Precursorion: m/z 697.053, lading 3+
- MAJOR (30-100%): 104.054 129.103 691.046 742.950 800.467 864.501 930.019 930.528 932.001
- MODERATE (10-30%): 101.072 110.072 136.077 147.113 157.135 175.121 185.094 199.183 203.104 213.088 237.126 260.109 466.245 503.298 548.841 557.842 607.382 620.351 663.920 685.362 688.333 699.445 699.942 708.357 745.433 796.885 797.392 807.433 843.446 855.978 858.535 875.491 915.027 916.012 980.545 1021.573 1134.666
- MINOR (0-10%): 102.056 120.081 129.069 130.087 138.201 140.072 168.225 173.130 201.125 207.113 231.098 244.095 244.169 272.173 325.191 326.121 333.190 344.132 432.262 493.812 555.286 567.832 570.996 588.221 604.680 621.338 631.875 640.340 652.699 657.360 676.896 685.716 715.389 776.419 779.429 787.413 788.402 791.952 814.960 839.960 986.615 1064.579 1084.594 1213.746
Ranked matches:
1) ETMQDSALVQKINKAVTGR, 90%
Modified residues: none | Molecular formula: C87H153N27O30S | Monoisotopic mass: 2088.0997 Da | Intensity explained: 49% | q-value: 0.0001 | From protein: Chaperone protein HtpG (htpG, A0A8S0XBU3) | Position in protein: 324-342 | Protein's organism: Acididesulfobacillus acetoxydans | Measured neutral mass: 2088.137 Da | Order taken from the database: K11-I12, N13-K14, T17-G18
Ions assigned:
Imm-Q: 101.072
a1+: 102.056
Imm-M: 104.054
int(VT-CO): 173.130
y1+: 175.121
int(VT): 201.125
a2+: 203.104
b2-H2O+: 213.088
b2+: 231.098
int(QD): 244.095
int(MQ): 260.109
y3+: 333.190
b3-H2O+: 344.132
y4+: 432.262
y9++: 493.812
y5+: 503.298
y10-H2O++: 548.841
y10++: 557.842
y11++: 607.382
y17+++: 620.351
y12++: 663.920
parent-H2O+++: 691.046
y13++: 699.445
y13++ iso1: 699.942
y14++: 742.950
y7+: 745.433
y15-NH3++: 791.952
y15++: 800.467
y16-NH3++: 855.978
y16++: 864.501
y17++: 930.019
y17++ iso1: 930.528
y18++: 980.545
y9+: 986.615
y11+: 1213.746
Likely co-fragmented peptide: KMAEAIAAGIQKVNSDITVK, charge 3, m/z 696.39; its peaks: y1+ 147.113, b7+ 715.389, y7+ 776.419, b9+ 843.446, y8+ 875.491, b11+ 1084.594

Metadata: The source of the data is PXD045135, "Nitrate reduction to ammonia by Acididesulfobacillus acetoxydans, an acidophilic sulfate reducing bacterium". Origin (species): Acididesulfobacillus acetoxydans. Sample details: strain: DSM 29876; material: cells; medium: anoxic basal medium with glycerol and yeast extract; time: mid-exponential phase; treatment: sulfate as electron acceptor (20 mM sulfate). Proteolytic enzyme: trypsin. Mass spectrometer Orbitrap Exploris 480, fragmentation HCD.